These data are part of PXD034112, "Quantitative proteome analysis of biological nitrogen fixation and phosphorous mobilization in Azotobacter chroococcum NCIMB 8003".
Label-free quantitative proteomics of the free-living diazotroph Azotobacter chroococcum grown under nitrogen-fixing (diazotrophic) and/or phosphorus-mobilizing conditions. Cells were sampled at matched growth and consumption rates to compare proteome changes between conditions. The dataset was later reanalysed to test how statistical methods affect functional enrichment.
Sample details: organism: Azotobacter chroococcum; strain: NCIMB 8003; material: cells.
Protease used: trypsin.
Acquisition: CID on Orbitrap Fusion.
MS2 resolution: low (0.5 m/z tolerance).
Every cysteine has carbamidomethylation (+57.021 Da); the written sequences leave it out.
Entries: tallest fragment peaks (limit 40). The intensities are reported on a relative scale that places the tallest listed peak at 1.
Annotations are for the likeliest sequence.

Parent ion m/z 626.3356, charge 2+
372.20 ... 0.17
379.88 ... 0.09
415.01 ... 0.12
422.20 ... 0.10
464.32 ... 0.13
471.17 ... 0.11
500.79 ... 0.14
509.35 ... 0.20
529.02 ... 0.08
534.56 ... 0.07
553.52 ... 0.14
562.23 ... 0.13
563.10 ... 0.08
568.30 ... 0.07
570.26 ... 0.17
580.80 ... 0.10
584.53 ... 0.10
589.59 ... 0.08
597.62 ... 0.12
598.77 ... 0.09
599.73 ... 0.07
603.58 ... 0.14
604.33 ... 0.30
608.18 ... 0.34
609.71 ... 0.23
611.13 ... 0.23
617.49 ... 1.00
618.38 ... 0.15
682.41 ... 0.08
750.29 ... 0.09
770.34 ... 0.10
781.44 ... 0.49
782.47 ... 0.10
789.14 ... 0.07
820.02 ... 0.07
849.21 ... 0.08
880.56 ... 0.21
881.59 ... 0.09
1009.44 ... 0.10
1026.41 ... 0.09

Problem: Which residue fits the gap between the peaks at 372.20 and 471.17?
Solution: That is a gap of 98.97, so it matches valine (V) (residue mass 99.07).

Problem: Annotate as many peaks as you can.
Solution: 372.20 is b3+ | 471.17 is b4+ | 509.35 is y9++ | 570.26 is b5+ | 611.13 is y5+ | 617.49 is parent-H2O++ | 682.41 is y6+ | 770.34 is b7+ | 781.44 is y7+ | 782.47 is y7+ iso1 | 880.56 is y8+ | 881.59 is y8+ iso1

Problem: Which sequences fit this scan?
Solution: FSHVVAEHTPK
Probability correct: 99%

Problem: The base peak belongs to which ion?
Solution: Identity of m/z 617.49: parent-H2O++ - the whole peptide after loss of water.

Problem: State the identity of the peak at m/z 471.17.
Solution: The peak at m/z 471.17 belongs to b4+, i.e. the first 4 residues (FSHV), charge 1+.